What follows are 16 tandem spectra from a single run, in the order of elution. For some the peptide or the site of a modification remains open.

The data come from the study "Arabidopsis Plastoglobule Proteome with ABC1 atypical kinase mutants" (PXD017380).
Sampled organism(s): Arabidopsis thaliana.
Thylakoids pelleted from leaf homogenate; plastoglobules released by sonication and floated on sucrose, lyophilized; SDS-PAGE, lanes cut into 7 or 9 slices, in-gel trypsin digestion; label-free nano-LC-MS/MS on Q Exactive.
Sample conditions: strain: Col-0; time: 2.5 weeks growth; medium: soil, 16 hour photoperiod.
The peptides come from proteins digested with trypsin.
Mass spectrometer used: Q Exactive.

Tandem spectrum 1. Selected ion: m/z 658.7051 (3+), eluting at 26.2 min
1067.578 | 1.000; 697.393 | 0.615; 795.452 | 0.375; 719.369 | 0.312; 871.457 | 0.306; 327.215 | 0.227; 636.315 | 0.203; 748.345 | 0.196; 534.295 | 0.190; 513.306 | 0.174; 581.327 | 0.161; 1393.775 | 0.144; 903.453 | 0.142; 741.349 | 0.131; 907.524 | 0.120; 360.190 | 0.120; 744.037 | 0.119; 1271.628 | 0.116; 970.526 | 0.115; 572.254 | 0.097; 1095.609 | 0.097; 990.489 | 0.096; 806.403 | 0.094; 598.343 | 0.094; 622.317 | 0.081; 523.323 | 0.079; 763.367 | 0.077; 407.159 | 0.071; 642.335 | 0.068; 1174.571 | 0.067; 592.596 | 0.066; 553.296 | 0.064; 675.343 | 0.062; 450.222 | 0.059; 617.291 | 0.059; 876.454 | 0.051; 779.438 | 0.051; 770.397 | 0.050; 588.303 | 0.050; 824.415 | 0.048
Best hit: [+27.9949]-EVKPVPTKPVTQEPTAPK (75%); else another sequence or form (25%)
Observed mass: 1973.093 Da
Assignments: 513.31 y5+; 523.32 internal-PVPTK; 534.30 y10++; 581.33 b5+; 598.34 y11++; 642.34 y6+; 697.39 y13++; 770.40 y7+; 779.44 b7+; 795.45 y15++; 871.46 y8+; 907.52 b8+; 970.53 y9+; 1067.58 y10+; 1393.78 y13+

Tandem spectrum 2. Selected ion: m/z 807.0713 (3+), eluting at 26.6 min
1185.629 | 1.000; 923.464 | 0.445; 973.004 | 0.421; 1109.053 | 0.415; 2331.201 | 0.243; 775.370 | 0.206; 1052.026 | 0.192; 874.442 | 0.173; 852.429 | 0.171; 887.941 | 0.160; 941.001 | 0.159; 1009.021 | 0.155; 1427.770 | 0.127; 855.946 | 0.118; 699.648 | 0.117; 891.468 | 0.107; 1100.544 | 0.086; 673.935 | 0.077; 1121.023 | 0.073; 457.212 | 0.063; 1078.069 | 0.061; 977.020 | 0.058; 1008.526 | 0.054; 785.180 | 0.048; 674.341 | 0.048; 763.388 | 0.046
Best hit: TTNSAVAAM[+15.9949]EGGKPTIVTNAEGQR (90%)
Precursor error: +4.6 ppm | Bond coverage: 11 of 23 | Observed mass: 2418.192 Da
Assignments: 457.21 b5-H2O+; 775.37 y7+; 852.43 y16++; 855.95 y17-CH4SO++; 874.44 y8+; 887.94 y17++; 891.47 y18-CH4SO++; 923.46 y18++; 941.00 y19-CH4SO++; 973.00 y19++; 1008.53 y20++; 1052.03 y21++; 1100.54 y22-NH3++; 1109.05 y22++; 1185.63 y11+; 1427.77 y14+

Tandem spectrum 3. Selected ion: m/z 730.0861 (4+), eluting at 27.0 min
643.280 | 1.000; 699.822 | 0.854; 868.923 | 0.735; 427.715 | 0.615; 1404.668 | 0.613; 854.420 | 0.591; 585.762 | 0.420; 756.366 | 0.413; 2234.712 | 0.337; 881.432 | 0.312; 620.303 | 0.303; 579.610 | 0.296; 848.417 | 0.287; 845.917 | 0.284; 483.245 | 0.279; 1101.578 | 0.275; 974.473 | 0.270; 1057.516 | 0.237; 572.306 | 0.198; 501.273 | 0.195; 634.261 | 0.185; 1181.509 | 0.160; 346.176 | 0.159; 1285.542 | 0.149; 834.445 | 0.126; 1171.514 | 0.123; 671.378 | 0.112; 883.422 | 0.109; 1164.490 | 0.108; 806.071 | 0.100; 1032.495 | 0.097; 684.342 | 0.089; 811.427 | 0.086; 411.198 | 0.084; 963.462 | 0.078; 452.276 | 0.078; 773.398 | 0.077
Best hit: INSETASGEYEPQIIN[+0.9840]GSGDPHHHGGGR (85%); else another sequence or form (15%)
Precursor error: +4.5 ppm | Bond coverage: 8 of 27 | Observed mass: 2916.315 Da
Assignments: 427.72 y8++; 483.25 y5+; 579.61 y17+++; 585.76 y12++; 620.30 y6+; 643.28 y13++; 699.82 y14++; 756.37 y15++; 854.42 y8+; 868.92 y17++; 1164.49 b11-NH3+; 1181.51 b11+; 1285.54 y13+

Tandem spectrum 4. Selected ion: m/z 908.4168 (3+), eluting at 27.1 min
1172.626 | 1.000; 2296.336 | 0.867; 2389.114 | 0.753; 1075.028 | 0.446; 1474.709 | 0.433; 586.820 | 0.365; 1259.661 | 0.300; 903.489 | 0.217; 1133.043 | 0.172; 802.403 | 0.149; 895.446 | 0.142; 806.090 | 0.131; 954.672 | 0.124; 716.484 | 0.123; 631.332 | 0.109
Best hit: SGGEEDGSQSSSLDQSPATSSESLKPR (60%); else another sequence or form (40%)
Observed mass: 2722.229 Da
Assignments: 586.82 y11++; 895.45 y17++; 903.49 y8+; 1075.03 y21++; 1172.63 y11+; 1259.66 y12+

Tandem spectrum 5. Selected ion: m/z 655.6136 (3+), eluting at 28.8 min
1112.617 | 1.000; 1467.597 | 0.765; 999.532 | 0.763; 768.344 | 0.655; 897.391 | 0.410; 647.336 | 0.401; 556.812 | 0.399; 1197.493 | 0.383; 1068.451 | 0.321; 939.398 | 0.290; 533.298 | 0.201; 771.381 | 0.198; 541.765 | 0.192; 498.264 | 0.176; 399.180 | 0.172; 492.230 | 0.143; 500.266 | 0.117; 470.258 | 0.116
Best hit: VNFHPNDDEELM[+31.9898]ETDK (40%); else another sequence or form (60%)
Observed mass: 1963.819 Da
Assignments: 399.18 internal-NFH; 492.23 y4+; 768.34 y6+; 897.39 y7+; 939.40 b8+; 1068.45 b9+; 1197.49 b10+; 1467.60 y12+

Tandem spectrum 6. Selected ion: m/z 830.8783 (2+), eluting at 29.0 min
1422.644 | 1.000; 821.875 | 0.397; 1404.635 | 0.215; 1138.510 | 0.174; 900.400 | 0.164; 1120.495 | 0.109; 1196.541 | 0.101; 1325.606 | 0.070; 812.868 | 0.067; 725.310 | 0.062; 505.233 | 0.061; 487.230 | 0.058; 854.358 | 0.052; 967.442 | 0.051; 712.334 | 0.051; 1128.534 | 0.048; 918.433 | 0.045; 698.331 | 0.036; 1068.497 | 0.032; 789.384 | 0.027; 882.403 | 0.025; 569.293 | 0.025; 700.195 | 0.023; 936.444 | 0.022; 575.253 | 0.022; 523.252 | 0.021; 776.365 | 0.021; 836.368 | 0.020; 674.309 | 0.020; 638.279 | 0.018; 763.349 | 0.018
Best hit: HTPEGATLESDW[+31.9898]SAK (85%); else another sequence or form (15%)
Precursor error: +2.6 ppm | Bond coverage: 9 of 14 | Observed mass: 1659.742 Da
Assignments: 505.23 y4-H2O+; 523.25 y4+; 569.29 internal-PEGATL; 575.25 b6-H2O+; 638.28 y5+; 725.31 y6+; 789.38 b8-H2O+; 821.88 precursor-H2O++; 854.36 y7+; 918.43 b9-H2O+; 936.44 b9+; 967.44 y8+; 1068.50 y9+; 1120.50 b11-H2O+; 1138.51 b11+; 1196.54 y11+; 1325.61 y12+; 1404.64 y13-H2O+; 1422.64 y13+

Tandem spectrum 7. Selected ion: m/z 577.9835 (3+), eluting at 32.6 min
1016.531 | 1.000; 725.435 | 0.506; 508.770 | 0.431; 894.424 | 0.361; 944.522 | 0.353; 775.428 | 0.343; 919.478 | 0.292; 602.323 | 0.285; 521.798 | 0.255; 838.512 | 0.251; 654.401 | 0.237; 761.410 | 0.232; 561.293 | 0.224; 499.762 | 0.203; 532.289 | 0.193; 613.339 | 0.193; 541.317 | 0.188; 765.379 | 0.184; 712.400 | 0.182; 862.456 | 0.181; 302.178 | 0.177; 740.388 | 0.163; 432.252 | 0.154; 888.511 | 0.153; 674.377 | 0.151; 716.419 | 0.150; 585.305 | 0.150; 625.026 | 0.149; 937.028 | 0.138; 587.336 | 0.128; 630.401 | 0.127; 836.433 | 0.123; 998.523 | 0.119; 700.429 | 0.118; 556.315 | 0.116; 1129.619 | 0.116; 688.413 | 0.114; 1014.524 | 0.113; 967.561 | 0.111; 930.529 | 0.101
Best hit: KLSDSAYEIALSH[+57.0215]IK (35%); else another sequence or form (65%)
Observed mass: 1730.929 Da
Assignments: 541.32 y4+; 602.32 b6+; 654.40 y5+; 725.44 y6+; 765.38 b7+; 838.51 y7+; 894.42 b8+; 967.56 y8+

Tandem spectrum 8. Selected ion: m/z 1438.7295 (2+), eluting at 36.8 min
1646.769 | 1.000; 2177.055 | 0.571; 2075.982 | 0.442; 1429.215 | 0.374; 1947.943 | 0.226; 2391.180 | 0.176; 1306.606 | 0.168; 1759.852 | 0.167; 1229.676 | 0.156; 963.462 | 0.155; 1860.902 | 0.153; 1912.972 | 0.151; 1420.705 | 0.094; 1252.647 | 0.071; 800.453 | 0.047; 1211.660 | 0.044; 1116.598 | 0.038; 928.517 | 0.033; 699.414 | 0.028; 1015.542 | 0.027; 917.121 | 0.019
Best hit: KQDITITGASTLPKDEVDTMVQEAER at M+1 (90%)
Bond coverage: 10 of 25 | Observed mass: 2875.444 Da (M+1 peak)
Assignments: 699.41 b6+; 800.45 b7+; 928.52 b9+; 963.46 y8+; 1015.54 b10+; 1116.60 b11+; 1211.66 b12-H2O+; 1229.68 b12+; 1252.65 y23++; 1306.61 y11+; 1429.22 precursor-H2O++; 1646.77 y14+; 1759.85 y15+; 1860.90 y16+; 1912.97 b18+; 1947.94 y17+; 2075.98 y19+; 2177.06 y20+; 2391.18 y22+

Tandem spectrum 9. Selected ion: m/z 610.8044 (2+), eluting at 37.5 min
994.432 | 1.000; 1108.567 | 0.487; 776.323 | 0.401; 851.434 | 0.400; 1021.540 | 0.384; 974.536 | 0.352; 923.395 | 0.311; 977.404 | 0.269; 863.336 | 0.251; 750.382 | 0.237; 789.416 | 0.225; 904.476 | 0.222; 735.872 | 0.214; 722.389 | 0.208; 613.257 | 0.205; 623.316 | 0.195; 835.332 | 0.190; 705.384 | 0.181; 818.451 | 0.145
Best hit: LIAFYDDNHI (90%)
Precursor error: +5.7 ppm | Bond coverage: 4 of 9 | Observed mass: 1219.594 Da
Assignments: 613.26 y5+; 776.32 y6+; 923.40 y7+; 977.40 y8-NH3+; 994.43 y8+

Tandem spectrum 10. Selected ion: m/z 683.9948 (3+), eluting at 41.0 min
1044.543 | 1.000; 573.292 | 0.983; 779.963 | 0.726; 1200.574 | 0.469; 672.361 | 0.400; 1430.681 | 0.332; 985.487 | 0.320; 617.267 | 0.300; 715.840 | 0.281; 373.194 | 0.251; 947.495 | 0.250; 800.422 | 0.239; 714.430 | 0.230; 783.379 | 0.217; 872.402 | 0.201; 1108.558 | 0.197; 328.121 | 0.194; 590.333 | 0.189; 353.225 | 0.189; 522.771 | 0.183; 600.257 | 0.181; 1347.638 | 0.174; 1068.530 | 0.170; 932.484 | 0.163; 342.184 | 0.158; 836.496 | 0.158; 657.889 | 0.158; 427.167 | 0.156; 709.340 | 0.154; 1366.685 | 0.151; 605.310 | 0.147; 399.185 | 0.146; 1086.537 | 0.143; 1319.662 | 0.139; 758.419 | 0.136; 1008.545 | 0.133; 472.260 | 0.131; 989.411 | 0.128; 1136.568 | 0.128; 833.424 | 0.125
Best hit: NNLGW[+31.9898]PYEPFQVPDDVK (40%); else another sequence or form (60%)
Observed mass: 2048.963 Da
Assignments: 342.18 b3+; 472.26 internal-PFQV; 522.77 y9++; 573.29 y5+; 617.27 b5+; 672.36 y6+; 800.42 y7+; 947.50 y8+; 989.41 b8-NH3+; 1044.54 y9+

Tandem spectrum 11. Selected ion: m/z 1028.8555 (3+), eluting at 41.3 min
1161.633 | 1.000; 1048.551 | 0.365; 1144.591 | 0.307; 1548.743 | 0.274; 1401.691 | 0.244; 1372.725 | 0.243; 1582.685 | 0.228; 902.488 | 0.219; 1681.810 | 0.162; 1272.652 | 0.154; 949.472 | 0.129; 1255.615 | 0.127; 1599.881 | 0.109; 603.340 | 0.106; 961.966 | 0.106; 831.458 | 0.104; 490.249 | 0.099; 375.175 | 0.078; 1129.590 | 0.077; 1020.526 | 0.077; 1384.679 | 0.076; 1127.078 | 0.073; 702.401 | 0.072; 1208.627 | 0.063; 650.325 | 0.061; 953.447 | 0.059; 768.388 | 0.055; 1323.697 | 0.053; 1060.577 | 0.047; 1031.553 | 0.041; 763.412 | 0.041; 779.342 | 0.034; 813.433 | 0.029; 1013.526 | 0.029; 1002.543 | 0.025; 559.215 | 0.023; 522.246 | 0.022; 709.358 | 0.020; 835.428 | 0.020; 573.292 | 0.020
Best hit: GEVILGEHNVLPNYFEQNQAEVLDLDK at M+1 (99%)
Bond coverage: 14 of 26 | Observed mass: 3083.545 Da (M+1 peak)
Assignments: 490.25 y4+; 603.34 y5+; 702.40 y6+; 768.39 b14++; 779.34 internal-PNYFEQ; 813.43 y7-H2O+; 831.46 y7+; 835.43 b8+; 902.49 y8+; 949.47 b9+; 953.45 y16-NH3++; 961.97 y16++; 1013.53 y9-NH3+; 1048.55 b10+; 1144.59 y10+; 1161.63 b11+; 1255.62 y11-NH3+; 1272.65 y11+; 1372.73 b13+; 1384.68 y12-NH3+; 1401.69 y12+; 1548.74 y13+

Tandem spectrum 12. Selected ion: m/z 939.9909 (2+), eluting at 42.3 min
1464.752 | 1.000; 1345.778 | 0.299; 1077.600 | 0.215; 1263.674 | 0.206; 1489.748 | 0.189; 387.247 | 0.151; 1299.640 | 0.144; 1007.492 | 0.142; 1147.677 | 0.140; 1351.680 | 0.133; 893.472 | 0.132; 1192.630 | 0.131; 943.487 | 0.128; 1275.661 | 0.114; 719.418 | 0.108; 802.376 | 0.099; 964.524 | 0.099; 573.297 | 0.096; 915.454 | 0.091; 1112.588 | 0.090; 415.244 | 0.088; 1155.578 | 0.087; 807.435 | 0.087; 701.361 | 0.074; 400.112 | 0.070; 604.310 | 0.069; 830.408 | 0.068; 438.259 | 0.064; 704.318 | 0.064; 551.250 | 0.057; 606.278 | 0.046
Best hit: PGFLGGSADLASSNMTLLK (90%)
Precursor error: +6.1 ppm | Bond coverage: 7 of 18 | Observed mass: 1877.967 Da
Assignments: 719.42 y6+; 802.38 b9+; 893.47 y8+; 915.45 b10+; 964.52 y9+; 1077.60 y10+; 1192.63 y11+; 1263.67 y12+; 1464.75 y15+

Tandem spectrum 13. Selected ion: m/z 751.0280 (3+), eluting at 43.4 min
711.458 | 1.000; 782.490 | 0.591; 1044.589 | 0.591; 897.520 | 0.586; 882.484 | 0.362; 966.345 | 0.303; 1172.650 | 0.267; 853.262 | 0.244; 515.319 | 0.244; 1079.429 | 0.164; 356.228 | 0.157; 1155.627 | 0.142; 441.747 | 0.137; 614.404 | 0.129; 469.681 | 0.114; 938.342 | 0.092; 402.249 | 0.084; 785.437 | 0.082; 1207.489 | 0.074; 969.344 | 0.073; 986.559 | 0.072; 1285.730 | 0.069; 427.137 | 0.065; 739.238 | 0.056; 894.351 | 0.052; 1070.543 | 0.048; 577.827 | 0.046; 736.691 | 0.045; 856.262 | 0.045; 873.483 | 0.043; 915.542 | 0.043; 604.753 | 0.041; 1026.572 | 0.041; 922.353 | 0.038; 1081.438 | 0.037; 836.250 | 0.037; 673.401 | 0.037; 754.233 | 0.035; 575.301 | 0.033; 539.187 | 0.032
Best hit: ALGEAQDDILQFDAPVLINR, carrying an iron(III) ion in place of three protons (+52.911 Da) at an undetermined site (40%); else another sequence or form (60%)
Observed mass: 2250.062 Da
Assignments: 356.23 y6++; 402.25 y3+; 577.83 y10-H2O++; 614.40 y5+; 711.46 y6+; 782.49 y7+; 853.26 b8+; 897.52 y8+; 938.34 a9+; 966.35 b9+; 1026.57 y9-H2O+; 1044.59 y9+; 1079.43 b10+; 1155.63 y10-NH3+; 1172.65 y10+; 1207.49 b11+; 1285.73 y11+

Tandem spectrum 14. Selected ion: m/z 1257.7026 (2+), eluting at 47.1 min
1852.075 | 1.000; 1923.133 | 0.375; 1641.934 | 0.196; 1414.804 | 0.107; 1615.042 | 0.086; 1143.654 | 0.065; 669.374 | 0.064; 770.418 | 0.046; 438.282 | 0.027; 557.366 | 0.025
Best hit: GISM[+15.9949]SVAPLGAVSAILFITPSAPAAR at M+1 (90%)
Bond coverage: 7 of 25 | Observed mass: 2513.391 Da (M+1 peak)
Assignments: 669.37 y7+; 770.42 y8+; 1143.65 y11+; 1414.80 y14+; 1641.93 y17+; 1852.08 y19+; 1923.13 y20+

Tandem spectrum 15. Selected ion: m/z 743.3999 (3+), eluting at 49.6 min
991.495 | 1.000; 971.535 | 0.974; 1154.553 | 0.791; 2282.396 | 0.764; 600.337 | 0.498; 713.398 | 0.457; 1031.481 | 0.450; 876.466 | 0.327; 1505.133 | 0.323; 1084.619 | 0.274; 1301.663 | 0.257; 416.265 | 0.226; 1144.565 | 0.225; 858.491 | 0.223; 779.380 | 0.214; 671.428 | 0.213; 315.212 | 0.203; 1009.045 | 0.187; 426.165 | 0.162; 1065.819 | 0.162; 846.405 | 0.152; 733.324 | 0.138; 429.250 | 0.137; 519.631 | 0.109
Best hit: TPGFSGADLANLLNE[+57.0215]AAILAGR (40%); else another sequence or form (60%)
Observed mass: 2227.178 Da
Assignments: 416.27 y4+; 429.25 y8++; 671.43 y7+; 733.32 b8+; 846.41 b9+; 971.54 y9+; 1031.48 b11+; 1084.62 y10+; 1144.57 b12+

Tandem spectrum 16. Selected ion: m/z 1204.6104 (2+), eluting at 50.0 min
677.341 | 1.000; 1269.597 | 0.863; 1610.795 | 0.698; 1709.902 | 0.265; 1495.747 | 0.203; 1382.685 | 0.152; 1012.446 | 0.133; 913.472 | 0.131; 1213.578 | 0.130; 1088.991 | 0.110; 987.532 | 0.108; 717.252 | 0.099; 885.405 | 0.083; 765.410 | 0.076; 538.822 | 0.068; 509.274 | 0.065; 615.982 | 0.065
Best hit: INITDAAVDLLGSLGYDPNYGAR (90%)
Precursor error: +1.8 ppm | Bond coverage: 6 of 22 | Observed mass: 2407.206 Da
Assignments: 677.34 y6+; 913.47 b9+; 1012.45 y9+; 1269.60 y12+; 1382.69 y13+; 1495.75 y14+; 1610.80 y15+